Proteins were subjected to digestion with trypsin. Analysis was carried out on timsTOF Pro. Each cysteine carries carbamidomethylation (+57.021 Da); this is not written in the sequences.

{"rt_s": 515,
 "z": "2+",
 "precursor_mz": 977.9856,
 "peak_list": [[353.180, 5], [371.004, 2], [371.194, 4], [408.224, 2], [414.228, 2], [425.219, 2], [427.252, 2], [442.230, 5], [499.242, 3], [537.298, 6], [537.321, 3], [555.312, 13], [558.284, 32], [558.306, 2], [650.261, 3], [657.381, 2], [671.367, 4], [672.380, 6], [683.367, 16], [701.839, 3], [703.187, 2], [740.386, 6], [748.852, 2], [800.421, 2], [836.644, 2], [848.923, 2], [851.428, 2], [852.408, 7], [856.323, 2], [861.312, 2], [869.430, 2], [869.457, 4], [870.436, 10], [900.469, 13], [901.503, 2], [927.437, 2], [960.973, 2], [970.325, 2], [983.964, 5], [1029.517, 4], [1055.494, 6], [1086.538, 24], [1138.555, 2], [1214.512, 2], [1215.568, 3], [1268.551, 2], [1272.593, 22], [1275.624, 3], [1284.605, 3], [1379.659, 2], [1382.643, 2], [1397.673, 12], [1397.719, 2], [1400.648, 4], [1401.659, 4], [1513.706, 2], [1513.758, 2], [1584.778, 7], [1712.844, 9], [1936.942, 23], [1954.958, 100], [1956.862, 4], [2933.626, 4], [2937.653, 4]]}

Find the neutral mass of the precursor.
1953.957 Da, from (m/z − 1.00728) × 2.

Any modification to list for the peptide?
No reportable modification.

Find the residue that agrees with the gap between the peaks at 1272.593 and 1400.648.
They sit 128.055 apart, and that matches glutamine (Q) (residue mass 128.059).

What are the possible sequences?
ELQALQGEGETQLPEGQK (near certain, 99%)

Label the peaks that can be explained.
- 353.18: b3-H2O
- 371.19: b3
- 442.23: b4
- 537.30: b5-H2O
- 555.31: b5
- 558.28: y5
- 671.37: y6
- 683.37: b6
- 740.39: b7
- 748.85: y14-NH3++
- 851.43: b8-H2O
- 852.41: b8-NH3
- 869.43: b8
- 900.47: y8
- 1029.52: y9
- 1055.49: b10
- 1086.54: y10
- 1138.56: b11-H2O
- 1215.57: y11
- 1272.59: y12
- 1284.61: b12
- 1379.66: b13-H2O
- 1382.64: y13-H2O
- 1397.67: b13
- 1400.65: y13
- 1401.66: y13 isotope
- 1513.76: y14
- 1584.78: y15
- 1712.84: y16
- 1954.96: prec

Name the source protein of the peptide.
Unconventional myosin-VIIa (Myo7a, P97479), residues 1086 to 1103.

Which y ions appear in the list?
y5, y6, y8, y9, y10, y11, y12, y13, y14, y15 and y16.

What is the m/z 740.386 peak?
That peak, m/z 740.386, is b7: the first 7 residues (ELQALQG), charge 1+.

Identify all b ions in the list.
b3, b4, b5, b6, b7, b8, b10, b12 and b13.